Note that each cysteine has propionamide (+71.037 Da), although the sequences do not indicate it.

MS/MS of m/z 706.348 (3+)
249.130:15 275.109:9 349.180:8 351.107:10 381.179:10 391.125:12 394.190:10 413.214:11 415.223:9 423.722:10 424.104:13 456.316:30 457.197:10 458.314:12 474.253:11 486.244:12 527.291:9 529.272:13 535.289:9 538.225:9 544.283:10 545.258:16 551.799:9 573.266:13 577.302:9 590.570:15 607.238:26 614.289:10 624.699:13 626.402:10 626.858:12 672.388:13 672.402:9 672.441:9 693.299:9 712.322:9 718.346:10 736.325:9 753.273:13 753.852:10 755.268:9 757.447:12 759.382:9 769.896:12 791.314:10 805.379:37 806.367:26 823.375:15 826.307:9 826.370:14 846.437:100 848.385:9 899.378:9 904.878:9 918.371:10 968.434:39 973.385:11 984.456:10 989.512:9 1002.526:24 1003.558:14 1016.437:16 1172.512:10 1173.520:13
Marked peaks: 456.316 (y4) | 672.388 (y6) | 846.437 (y7) | 423.722 (y7++) | 1002.526 (y9) | 968.434 (b8) | 1172.512 (b10) | 391.125 (int(CSE)) | 1173.520 (b10 isotope)
Interpretation: VVDTFQDYFGVCSEPVIK
Match probability: 90%
Modifications: only the fixed ones | Chemical formula: C97H145N21O30S | Monoisotopic mass: 2116.0187 Da | Share of listed intensity explained: 28% | Bonds covered: 6 of 17 | From protein: AP-3 complex subunit mu-2 (AP3M2, P53677) | Location: 86-103 | Species: Homo sapiens | Order taken from the database: V1-Y8, S13-E14, P15-K18

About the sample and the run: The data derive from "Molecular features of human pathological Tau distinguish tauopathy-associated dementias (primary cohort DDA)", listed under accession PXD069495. Origin (species): Homo sapiens. Conditions of this sample: material: cerebral cortex; clinical group: chronic traumatic encephalopathy; extract: sarkosyl-insoluble fraction. The proteins were cleaved with trypsin. Tandem mass spectra were obtained on timsTOF Pro.